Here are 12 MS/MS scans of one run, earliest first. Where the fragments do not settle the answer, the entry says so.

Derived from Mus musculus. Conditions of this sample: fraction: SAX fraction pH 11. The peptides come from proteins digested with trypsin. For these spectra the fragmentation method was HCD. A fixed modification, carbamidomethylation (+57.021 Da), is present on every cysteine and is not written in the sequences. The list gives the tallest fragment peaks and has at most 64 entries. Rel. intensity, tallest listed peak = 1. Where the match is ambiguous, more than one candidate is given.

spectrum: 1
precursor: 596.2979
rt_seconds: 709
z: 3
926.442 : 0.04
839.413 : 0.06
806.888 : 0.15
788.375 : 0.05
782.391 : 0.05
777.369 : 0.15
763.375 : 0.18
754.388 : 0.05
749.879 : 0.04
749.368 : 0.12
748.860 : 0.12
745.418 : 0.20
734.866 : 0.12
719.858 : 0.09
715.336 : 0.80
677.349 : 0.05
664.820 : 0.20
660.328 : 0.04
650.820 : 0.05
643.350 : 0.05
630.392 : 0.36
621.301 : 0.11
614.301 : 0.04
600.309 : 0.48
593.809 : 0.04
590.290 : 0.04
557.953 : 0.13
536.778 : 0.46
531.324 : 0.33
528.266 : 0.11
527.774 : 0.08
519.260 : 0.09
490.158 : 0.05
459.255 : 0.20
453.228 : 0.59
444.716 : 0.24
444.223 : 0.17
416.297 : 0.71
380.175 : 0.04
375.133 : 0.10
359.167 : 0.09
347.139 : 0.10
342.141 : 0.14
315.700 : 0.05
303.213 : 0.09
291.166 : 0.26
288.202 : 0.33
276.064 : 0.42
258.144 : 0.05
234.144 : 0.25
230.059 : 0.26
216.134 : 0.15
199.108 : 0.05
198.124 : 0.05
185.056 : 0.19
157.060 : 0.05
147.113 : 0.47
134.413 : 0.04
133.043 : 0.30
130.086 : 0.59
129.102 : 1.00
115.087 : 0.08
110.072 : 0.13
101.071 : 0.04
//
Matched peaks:
129.102	y1-H2O
715.336	b6
130.086	y1-NH3
600.309	b5
147.113	y1
536.778	y10++
291.166	y3
234.144	y2
664.820	b11++
459.255	y5
185.056	b2-H2O
777.369	b14++
216.134	y2-H2O
342.141	b3-NH3
557.953	y15+++
749.368	b13++ iso1
748.860	b13++
528.266	y10-NH3++
621.301	b10++
359.167	b3
527.774	y10-H2O++
590.290	parent-H2O+++
660.328	y7
101.071	Imm-Q
Putative peptide: DSRLQDQRQNSPAGSK (prob. 99%)
Calculated mass: 1785.8718 Da
Source protein: Ataxin-2 (Atxn2, O70305)
Stretches of unproven order: S2-R3, L4-Q5, Q7-Q9, P12-A13

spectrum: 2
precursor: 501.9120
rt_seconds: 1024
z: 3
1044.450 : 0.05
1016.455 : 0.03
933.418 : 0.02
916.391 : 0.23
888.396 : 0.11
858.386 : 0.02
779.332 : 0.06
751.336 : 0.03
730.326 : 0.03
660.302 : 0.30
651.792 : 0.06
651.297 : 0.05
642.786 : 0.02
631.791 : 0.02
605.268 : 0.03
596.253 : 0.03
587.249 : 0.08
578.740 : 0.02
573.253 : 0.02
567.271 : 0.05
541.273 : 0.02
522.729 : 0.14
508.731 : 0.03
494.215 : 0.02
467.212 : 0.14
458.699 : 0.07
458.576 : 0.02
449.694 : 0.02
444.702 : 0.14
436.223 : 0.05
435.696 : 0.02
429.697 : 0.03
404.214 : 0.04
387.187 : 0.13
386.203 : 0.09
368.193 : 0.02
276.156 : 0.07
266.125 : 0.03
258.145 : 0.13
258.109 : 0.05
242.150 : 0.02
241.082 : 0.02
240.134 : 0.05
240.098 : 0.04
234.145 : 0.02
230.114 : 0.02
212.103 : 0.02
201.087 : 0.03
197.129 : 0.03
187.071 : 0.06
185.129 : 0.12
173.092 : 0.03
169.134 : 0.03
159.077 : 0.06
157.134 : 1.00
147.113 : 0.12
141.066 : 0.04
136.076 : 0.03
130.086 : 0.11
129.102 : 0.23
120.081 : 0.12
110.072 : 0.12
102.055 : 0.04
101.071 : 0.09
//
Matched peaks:
157.134	a2
660.302	y11++
129.102	y1-H2O
387.187	y3-NH3
258.145	y2-H2O
147.113	y1
110.072	Imm-H
185.129	b2
120.081	Imm-F
130.086	y1-NH3
101.071	Imm-Q
386.203	y3-H2O
276.156	y2
187.071	internal GE
651.792	y11-NH3++
159.077	internal GE-CO
567.271	y9++
258.109	internal QE
436.223	y7++
651.297	y11-H2O++
102.055	Imm-E
404.214	y3
240.098	internal QE-H2O
266.125	internal HQ
541.273	y4
242.150	b3
230.114	internal QE-CO
631.791	y10++
Putative peptide: AIGEFDRSSHQEK (prob. 99%)
Calculated mass: 1502.7114 Da
Source protein: UDP-N-acetylhexosamine pyrophosphorylase (Uap1, Q91YN5)
Stretches of unproven order: A1-I2, F5-D6, R7-S9

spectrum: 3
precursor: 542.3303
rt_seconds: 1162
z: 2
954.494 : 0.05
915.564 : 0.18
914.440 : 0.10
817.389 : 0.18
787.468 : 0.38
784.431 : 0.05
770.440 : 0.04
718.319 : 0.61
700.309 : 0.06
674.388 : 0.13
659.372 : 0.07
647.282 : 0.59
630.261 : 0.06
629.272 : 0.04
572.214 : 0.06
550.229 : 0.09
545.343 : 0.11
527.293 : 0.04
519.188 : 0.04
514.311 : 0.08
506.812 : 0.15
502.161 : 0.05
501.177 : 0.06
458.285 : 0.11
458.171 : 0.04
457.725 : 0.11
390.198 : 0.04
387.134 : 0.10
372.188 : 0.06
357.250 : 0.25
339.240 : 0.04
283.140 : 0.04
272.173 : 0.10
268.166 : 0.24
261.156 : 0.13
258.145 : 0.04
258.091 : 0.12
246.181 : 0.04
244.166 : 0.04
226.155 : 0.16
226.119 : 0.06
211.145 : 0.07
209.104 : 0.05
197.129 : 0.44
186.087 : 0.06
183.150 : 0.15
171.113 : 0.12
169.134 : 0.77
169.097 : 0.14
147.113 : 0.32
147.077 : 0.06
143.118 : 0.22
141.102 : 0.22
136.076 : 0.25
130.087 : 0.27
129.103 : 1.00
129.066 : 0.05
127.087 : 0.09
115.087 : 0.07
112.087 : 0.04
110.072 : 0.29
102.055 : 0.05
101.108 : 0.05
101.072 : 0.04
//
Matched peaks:
129.103	y1-H2O
197.129	b4-NH3++
787.468	y6
147.113	y1
130.087	y1-NH3
141.102	a2
915.564	y7
506.812	y8++
169.097	b2
261.156	b5-H2O++
674.388	y5
545.343	y4
458.285	y7++
102.055	Imm-E
101.108	Imm-K
770.440	y6-NH3
339.240	internal PKL
112.087	Imm-R-NH3
Putative peptide: APKLEERLK (prob. 99%)
Calculated mass: 1082.6448 Da
Source protein: Glutaredoxin-3 (Glrx3, Q9CQM9)
Stretches of unproven order: E6-L8
Likely interfering peptide: VAPVAPCENK [z=2] - b2 171.113, b3 268.166, y3 390.198, y4 550.229, y5 647.282, y6 718.319, y7 817.389, y8 914.440

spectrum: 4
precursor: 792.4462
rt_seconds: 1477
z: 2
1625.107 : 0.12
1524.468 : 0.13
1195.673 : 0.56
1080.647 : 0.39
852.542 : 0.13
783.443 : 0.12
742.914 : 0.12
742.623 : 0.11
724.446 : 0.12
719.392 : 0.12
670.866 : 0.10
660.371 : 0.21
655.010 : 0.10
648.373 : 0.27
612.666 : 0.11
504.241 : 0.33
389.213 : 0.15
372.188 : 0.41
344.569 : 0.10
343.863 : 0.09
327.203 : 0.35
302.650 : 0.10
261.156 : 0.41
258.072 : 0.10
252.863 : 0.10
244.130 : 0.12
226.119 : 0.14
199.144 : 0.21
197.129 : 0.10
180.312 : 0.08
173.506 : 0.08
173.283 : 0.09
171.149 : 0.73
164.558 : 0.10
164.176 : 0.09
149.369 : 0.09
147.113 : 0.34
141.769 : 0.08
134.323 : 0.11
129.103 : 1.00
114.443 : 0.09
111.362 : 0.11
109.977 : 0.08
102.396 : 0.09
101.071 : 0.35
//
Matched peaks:
129.103	y1-H2O
171.149	a2
1195.673	b10
372.188	y3-NH3
261.156	y2
1080.647	b9
327.203	b3
101.071	Imm-Q
147.113	y1
504.241	y4
199.144	b2
389.213	y3
852.542	b7
244.130	y2-NH3
783.443	parent-H2O++
742.914	y12++
724.446	b6
719.392	b12++
Putative peptide: VVQLQRKIDDQNK (prob. 99%)
Calculated mass: 1582.8791 Da
Source protein: Unconventional myosin-Vb (Myo5b, P21271)
Stretches of unproven order: L4-R6, I8-D9

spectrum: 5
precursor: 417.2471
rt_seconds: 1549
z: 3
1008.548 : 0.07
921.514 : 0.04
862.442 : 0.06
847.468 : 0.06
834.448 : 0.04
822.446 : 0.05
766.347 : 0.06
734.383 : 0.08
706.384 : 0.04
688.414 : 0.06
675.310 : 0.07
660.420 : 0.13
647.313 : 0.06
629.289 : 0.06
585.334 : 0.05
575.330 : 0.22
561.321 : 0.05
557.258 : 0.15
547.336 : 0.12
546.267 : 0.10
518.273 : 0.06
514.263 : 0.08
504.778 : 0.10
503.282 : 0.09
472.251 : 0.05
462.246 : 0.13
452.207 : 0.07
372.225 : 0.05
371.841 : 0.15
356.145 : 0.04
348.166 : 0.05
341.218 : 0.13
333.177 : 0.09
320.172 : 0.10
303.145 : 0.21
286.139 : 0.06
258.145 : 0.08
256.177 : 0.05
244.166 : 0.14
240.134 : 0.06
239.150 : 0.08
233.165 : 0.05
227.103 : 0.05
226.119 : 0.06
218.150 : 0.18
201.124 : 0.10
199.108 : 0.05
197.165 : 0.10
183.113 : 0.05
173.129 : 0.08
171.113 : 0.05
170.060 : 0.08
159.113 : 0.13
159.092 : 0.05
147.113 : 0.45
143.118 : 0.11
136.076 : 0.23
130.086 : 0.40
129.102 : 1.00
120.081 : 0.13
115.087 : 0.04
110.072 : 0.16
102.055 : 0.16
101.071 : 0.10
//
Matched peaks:
129.102	y1-H2O
147.113	y1
130.086	y1-NH3
136.076	Imm-Y
102.055	Imm-E
101.071	Imm-Q
504.778	y8++
258.145	y2-NH3
1008.548	y8
822.446	y6
561.321	y9++
472.251	internal SVER
921.514	y7
Putative peptide: KLSVERVYQK (prob. 99%)
Calculated mass: 1248.7190 Da
Source protein: DNA topoisomerase 2-beta (Top2b, Q64511)
Stretches of unproven order: E5-Q9
Likely interfering peptide: YRPEEAGIDAK [z=3] - y2 218.150, b2 320.172, y3 333.177, y5 503.282, b4 546.267, b5 675.310

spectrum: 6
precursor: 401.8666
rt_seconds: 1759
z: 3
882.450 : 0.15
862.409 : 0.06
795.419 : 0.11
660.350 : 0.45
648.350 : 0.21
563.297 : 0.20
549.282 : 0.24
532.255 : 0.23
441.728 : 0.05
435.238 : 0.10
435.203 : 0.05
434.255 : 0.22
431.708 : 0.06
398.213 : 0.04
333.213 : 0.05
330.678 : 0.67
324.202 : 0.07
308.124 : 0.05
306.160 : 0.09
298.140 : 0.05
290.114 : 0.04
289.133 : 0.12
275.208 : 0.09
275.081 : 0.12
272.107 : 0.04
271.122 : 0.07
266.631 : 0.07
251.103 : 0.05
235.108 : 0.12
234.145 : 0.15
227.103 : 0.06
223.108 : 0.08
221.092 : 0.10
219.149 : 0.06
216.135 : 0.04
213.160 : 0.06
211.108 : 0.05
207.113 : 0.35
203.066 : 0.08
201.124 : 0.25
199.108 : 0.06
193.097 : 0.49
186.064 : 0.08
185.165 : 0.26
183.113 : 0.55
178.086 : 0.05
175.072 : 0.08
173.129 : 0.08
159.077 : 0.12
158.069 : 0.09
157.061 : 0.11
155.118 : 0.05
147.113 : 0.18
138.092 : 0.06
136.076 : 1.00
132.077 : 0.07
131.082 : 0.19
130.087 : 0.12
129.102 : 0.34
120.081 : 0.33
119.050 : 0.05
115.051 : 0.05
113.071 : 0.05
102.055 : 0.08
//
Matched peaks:
136.076	Imm-Y
129.102	y1-H2O
120.081	Imm-F
549.282	y4
532.255	y4-NH3
648.350	y5
131.082	a2
147.113	y1
882.450	y7
130.087	y1-NH3
159.077	b2
795.419	y6
435.238	y3
275.208	y2
266.631	y4-NH3++
441.728	y7++
308.124	internal GYS
290.114	internal GYS-H2O
398.213	y6++
Putative peptide: TGYSFVNCKK (prob. 99%)
Calculated mass: 1202.5754 Da
Source protein: Elongation factor Ts, mitochondrial (Tsfm, Q9CZR8)
Stretches of unproven order: T1-G2

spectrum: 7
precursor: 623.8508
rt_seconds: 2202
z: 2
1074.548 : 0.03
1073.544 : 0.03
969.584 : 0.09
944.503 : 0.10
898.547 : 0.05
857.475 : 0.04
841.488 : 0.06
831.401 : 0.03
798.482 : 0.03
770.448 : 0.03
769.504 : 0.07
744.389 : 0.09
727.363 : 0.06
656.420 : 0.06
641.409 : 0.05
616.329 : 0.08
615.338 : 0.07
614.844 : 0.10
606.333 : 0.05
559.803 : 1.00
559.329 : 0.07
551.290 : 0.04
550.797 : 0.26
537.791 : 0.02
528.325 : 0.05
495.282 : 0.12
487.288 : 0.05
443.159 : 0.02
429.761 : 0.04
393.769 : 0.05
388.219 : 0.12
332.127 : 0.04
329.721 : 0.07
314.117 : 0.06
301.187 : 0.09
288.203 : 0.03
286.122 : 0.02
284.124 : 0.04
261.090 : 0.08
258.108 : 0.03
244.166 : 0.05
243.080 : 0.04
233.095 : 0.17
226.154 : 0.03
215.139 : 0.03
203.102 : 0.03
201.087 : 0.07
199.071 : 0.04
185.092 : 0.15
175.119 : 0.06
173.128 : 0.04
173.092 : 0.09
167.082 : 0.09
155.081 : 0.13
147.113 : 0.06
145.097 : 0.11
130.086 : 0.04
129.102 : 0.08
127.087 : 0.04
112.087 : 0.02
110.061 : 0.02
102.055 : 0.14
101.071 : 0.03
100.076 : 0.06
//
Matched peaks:
550.797	b9++
233.095	a2
102.055	a1
614.844	parent-H2O++
969.584	y8-NH3
129.102	y1-H2O
261.090	b2
769.504	y6-NH3
559.329	y9++
615.338	parent-NH3++
656.420	y5-NH3
147.113	y1
314.117	b3-H2O
898.547	y7-NH3
393.769	y6++
130.086	y1-NH3
332.127	b3
243.080	b2-H2O
831.401	b7
112.087	Imm-R-NH3
443.159	b4-H2O
Putative peptide: EMAELTRLRK (prob. 99%)
Calculated mass: 1245.6863 Da
Source protein: Spectrin beta chain, non-erythrocytic 1 (Sptbn1, Q62261)
Stretches of unproven order: L5-R7, L8-R9

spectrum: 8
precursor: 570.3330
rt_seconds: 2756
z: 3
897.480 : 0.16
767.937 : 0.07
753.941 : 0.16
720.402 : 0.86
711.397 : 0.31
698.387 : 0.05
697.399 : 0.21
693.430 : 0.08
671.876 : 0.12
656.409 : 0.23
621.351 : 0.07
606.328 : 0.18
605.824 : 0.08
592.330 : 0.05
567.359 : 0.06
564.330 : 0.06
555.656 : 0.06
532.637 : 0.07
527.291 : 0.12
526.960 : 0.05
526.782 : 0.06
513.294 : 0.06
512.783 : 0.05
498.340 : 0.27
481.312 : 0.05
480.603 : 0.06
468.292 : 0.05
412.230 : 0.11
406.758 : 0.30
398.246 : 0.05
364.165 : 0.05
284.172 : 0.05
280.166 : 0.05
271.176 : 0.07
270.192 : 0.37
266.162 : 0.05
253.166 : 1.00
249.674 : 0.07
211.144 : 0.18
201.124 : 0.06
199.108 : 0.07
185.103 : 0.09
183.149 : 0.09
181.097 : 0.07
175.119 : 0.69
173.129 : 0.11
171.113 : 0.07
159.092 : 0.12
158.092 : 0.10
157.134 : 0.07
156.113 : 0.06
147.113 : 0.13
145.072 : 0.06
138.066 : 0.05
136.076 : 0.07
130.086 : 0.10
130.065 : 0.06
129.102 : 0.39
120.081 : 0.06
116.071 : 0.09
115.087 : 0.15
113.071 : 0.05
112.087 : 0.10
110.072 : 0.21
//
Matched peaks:
253.166	b2-NH3
720.402	y13++
175.119	y1
270.192	b2
711.397	b13++
406.758	y7++
498.340	y4
656.409	y6
211.144	internal PI
606.328	b11++
897.480	b8
671.876	y12++
527.291	b9++
412.230	internal RSAP
173.129	internal TV-CO
158.092	y1-NH3
112.087	Imm-R-NH3
183.149	internal PI-CO
767.937	b14++
171.113	internal PT-CO
249.674	y4++
181.097	internal PT-H2O
532.637	y14+++
621.351	y11++
199.108	internal PT
271.176	y2-NH3
564.330	parent-H2O+++
480.603	y13+++
567.359	b5
201.124	internal TV
398.246	y7-NH3++
512.783	y9-NH3++
481.312	y4-NH3
468.292	b4
Putative peptide: LRPTVTNDRSAPIIR (prob. 80%) / LRPTVTNDRSAPLIR (prob. 20%)
I/L variants: identical fragment masses.

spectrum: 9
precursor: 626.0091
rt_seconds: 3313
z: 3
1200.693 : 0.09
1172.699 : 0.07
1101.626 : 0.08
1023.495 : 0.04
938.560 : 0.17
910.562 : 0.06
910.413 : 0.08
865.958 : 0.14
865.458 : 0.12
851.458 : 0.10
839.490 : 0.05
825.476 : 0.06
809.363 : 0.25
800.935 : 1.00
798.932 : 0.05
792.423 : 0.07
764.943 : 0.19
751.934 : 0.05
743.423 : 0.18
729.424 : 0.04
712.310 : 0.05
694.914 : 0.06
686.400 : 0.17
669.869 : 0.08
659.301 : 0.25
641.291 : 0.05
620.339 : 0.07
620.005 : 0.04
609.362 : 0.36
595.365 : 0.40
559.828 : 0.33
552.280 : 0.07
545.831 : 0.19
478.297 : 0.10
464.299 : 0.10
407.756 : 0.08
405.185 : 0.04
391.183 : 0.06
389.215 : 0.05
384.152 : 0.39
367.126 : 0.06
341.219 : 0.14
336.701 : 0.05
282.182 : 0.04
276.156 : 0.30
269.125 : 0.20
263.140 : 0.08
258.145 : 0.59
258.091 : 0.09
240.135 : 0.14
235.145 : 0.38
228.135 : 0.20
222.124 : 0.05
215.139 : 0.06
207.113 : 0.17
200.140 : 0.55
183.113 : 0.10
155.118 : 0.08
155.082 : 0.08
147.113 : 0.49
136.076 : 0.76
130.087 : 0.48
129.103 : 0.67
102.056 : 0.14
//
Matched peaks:
800.935	b14++
136.076	Imm-Y
129.103	y1-H2O
258.145	y2-H2O
147.113	y1
130.087	y1-NH3
384.152	internal PGND
235.145	a2
609.362	b10++
559.828	b9++
276.156	y2
659.301	y6
269.125	internal PGN
686.400	b12++
938.560	b8-NH3
865.958	b15++ iso1
102.056	Imm-E
865.458	b15++
478.297	b8++
1200.693	b10-NH3
1101.626	b9-NH3
263.140	b2
155.082	internal PG
620.339	parent-NH3+++
792.423	b14-NH3++
825.476	b7-NH3
391.183	y3
798.932	y14-NH3++
641.291	y6-H2O
336.701	b5++
620.005	parent-H2O+++
Putative peptide: YVPRRAVLYVPGNDEK (prob. 99%)
Calculated mass: 1875.0003 Da
Source protein: Citramalyl-CoA lyase, mitochondrial (Clybl, Q8R4N0)
Stretches of unproven order: Y1-V2, P3-R5, A6-L8, P11-G12
Likely interfering peptide: NLLTPCYNQK [z=2] - b2 228.135, b3 341.219, y3 389.215, y4 552.280, y5 712.310, y6 809.363, y7 910.413, y8 1023.495

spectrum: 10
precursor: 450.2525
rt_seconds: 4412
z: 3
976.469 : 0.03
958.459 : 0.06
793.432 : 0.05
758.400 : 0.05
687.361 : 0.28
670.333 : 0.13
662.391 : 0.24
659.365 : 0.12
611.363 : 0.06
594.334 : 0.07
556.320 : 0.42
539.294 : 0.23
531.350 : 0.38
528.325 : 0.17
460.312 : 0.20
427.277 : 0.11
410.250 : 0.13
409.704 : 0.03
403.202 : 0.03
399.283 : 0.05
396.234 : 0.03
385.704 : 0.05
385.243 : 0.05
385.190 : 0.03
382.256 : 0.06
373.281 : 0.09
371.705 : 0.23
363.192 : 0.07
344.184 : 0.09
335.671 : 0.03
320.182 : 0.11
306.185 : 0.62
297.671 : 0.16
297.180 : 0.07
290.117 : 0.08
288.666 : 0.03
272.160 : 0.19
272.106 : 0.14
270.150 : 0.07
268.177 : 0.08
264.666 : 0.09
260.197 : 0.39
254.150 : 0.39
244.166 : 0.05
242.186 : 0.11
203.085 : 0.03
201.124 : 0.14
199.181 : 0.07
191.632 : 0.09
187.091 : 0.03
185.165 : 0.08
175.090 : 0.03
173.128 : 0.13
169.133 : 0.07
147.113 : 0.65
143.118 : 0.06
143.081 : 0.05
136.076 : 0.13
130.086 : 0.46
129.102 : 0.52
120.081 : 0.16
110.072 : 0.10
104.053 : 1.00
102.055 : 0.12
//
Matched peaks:
104.053	Imm-M
147.113	y1
129.102	y1-H2O
130.086	y1-NH3
556.320	b5
254.150	internal ASL-H2O
260.197	y2
531.350	y5
687.361	b6
662.391	y6
539.294	b5-NH3
460.312	y4
272.160	internal ASL
528.325	a5
201.124	internal SL
272.106	internal MAS-H2O
670.333	b6-NH3
173.128	internal SL-CO
410.250	b4-NH3
102.055	Imm-E
659.365	a6
427.277	b4
242.186	y2-H2O
373.281	y3
344.184	b6++
268.177	b2-NH3
290.117	internal MAS
270.150	b5-NH3++
958.459	b9-H2O
399.283	a4
385.243	internal ASLL
143.081	internal AA
793.432	y7
203.085	internal MA
976.469	b9
403.202	internal MASL
409.704	b7++
335.671	b6-NH3++
175.090	internal MA-CO
Putative peptide: KRAAEMMASLLK (prob. 99%)
Calculated mass: 1347.7367 Da
Source protein: Kinesin-1 heavy chain (Kif5b, Q61768)
Stretches of unproven order: K1-A4

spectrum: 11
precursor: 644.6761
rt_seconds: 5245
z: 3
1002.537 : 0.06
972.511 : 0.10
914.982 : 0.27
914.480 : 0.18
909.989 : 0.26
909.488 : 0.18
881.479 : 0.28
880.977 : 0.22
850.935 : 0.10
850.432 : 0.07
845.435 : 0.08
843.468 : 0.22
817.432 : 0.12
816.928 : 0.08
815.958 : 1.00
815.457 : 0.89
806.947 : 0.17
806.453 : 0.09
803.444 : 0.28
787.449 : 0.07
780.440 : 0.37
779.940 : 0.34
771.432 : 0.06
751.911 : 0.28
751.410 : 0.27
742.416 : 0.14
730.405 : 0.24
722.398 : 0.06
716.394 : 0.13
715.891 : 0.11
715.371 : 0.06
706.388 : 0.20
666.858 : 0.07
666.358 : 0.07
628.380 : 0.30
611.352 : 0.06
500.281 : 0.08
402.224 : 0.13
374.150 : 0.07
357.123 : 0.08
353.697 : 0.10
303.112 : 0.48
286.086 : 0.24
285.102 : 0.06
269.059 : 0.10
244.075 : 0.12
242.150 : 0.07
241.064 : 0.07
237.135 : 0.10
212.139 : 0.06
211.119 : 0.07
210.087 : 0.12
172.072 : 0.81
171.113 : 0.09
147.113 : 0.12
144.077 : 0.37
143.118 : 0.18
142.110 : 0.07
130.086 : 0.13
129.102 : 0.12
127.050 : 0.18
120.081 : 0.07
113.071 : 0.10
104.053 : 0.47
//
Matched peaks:
815.958	y14++ iso1
815.457	y14++
172.072	b2
303.112	b3
104.053	Imm-M
780.440	y13++ iso1
144.077	a2
779.940	y13++
628.380	y5
881.479	y15++ iso1
909.989	y16++ iso1
286.086	b3-NH3
730.405	y12++
843.468	y7
880.977	y15++
143.118	internal AV-CO
909.488	y16++
806.947	y14-NH3++
742.416	y6
130.086	y1-NH3
129.102	y1-H2O
147.113	y1
972.511	y8
806.453	y14-H2O++
171.113	internal AV
357.123	b4-NH3
374.150	b4
242.150	internal AVA
120.081	Imm-F
771.432	y13-NH3++
285.102	b3-H2O
611.352	y5-NH3
Putative peptide: NGMAVARFLETNPRVEK (prob. 99%)
Calculated mass: 1931.0047 Da
Source protein: Cystathionine gamma-lyase (Cth, Q8VCN5)
Stretches of unproven order: A6-L9, P13-E16

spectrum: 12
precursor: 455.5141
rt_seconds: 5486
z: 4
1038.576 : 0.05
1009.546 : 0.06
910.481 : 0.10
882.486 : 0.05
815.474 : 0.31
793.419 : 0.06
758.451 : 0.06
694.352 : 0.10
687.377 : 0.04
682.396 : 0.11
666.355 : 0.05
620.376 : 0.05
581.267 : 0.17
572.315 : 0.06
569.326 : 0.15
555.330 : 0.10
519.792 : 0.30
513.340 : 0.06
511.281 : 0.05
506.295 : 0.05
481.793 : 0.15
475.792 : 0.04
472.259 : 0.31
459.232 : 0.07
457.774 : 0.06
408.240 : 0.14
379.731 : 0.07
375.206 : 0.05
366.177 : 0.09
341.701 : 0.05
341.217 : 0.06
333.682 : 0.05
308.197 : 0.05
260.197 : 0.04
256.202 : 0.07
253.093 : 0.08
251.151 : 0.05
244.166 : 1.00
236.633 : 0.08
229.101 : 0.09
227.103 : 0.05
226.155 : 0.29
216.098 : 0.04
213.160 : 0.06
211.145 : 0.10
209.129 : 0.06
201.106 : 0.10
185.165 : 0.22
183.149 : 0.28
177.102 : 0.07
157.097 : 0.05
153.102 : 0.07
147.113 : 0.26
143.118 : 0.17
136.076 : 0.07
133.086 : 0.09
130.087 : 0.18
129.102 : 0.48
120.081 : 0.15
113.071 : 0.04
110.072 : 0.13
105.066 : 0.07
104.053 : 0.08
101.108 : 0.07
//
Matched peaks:
244.166	y2
129.102	y1-H2O
472.259	y4
519.792	b9++
226.155	b2
183.149	internal PL-CO
147.113	y1
185.165	internal LV-CO
130.087	y1-NH3
569.326	b10++
682.396	y6
211.145	internal PL
201.106	internal PM-CO
229.101	internal PM
236.633	y4++
104.053	Imm-M
105.066	b2-NH3++
101.108	a1
209.129	b2-NH3
213.160	internal LV
227.103	internal PE
511.281	b9-NH3++
1038.576	b9
308.197	internal PLP
375.206	y3
341.701	y6++
Putative peptide: KPELVRSPMVPLPMPK (prob. 99%)
Calculated mass: 1818.0260 Da
Source protein: Carnitine O-acetyltransferase (Crat, P47934)
Stretches of unproven order: K1-P2, E3-M9, P11-L12
Likely interfering peptide: SQIHDIVLVGGSTRIPK [z=4] - b2 216.098, b5 581.267, b6 694.352, y7 758.451, b7 793.419, y8 815.474